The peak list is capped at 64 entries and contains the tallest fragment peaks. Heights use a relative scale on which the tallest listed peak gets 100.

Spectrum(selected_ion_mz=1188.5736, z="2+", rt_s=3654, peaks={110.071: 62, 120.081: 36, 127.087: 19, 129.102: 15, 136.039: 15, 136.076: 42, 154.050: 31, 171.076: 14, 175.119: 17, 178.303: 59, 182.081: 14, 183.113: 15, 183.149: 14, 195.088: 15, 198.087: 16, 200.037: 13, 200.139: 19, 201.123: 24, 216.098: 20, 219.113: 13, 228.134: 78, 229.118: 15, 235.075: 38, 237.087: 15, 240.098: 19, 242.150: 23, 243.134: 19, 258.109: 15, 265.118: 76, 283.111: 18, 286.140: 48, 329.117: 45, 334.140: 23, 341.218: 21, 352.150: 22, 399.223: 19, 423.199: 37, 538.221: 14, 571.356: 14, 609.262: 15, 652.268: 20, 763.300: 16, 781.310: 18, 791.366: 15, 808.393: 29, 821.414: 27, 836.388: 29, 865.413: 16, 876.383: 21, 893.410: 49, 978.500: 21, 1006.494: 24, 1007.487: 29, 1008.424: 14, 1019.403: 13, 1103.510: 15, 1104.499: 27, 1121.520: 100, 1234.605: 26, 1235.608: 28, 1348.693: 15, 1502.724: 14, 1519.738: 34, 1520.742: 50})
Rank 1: INIENDHGIDILGDIIQSSM(+15.99)Y
Match confidence: very high, 99%
Formula: C102H162N26O37S | Calculated mass: 2375.1315 Da | Share of listed intensity explained: 56% | Bond coverage: 10 of 20 | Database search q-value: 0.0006 | Order not shown by the fragments: I1-N2, E4-H7, L12-D14, I15-S19
Explained peaks: y(1) at 182.08; y(2) at 329.12; b(2) at 228.13; b(3) at 341.22; b(7) at 836.39; b(8) at 893.41; b(9) at 1006.49; b(10) at 1121.52; b(11) at 1234.61; b(14) at 1519.74; y(2)-CH4SO at 265.12; y(3)-CH4SO at 352.15; b(8)-NH3 at 876.38; b(10)-H2O at 1103.51; b(10)-NH3 at 1104.50; b(15)-NH3^2+ at 808.39; a(2) at 200.14; a(8) at 865.41; a(9) at 978.50; GID internal at 286.14; GIDI internal at 399.22; DHGI internal at 423.20; Imm-H at 110.07; Imm-Y at 136.08; b(11) M+1 at 1235.61; b(14) M+1 at 1520.74

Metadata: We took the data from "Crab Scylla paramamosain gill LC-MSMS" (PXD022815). The sample is from Scylla paramamosain. The proteins underwent trypsin digestion. The mass spectrometer used was Orbitrap Fusion Lumos, with HCD as the fragmentation method.